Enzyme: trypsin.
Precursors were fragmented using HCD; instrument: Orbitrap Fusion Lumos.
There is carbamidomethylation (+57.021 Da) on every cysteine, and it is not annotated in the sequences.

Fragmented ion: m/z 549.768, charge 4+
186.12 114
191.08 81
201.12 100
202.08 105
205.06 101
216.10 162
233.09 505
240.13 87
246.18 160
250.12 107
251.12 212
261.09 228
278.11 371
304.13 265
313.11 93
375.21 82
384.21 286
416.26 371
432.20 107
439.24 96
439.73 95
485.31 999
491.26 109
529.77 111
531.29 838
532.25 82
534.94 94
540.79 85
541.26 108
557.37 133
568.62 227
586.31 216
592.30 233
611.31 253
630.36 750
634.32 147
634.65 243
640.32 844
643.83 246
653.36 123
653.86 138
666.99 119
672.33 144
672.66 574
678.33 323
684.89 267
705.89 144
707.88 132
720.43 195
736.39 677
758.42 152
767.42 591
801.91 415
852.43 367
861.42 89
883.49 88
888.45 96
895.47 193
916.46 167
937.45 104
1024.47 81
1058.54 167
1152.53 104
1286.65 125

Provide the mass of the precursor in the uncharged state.
Applying (m/z − 1.00728) × 4 yields 2195.043 Da.

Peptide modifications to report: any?
No, nothing to report.

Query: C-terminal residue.
It is arginine (R).

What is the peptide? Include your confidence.
- YNSGATMGKDLYQHVDALGR	99%

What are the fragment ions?
640.32 -> y18+++ | 531.29 -> y5 | 630.36 -> y6 | 736.39 -> y13++ | 767.42 -> y7 | 801.91 -> y14++ | 278.11 -> b2 | 416.26 -> y4 | 852.43 -> y15++ | 678.33 -> y19+++ | 384.21 -> y7++ | 304.13 -> int. ATM | 611.31 -> y17+++ | 643.83 -> y11++ | 592.30 -> y16+++ | 261.09 -> b2-NH3 | 568.62 -> y15+++ | 586.31 -> y10++ | 895.47 -> y8 | 1058.54 -> y9 | 916.46 -> y17++ | 216.10 -> int. SGA | 707.88 -> y12++ | 1286.65 -> y11 | 186.12 -> int. GK | 529.77 -> y9++ | 491.26 -> y13+++ | 250.12 -> a2 | 202.08 -> int. NS | 439.24 -> y8-H2O++ | 439.73 -> y8-NH3++ | 534.94 -> y14+++ | 375.21 -> y7-H2O++

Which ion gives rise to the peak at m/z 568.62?
The ion y15+++ accounts for m/z 568.62: the last 15 residues (TMGKDLYQHVDALGR), charge 3+.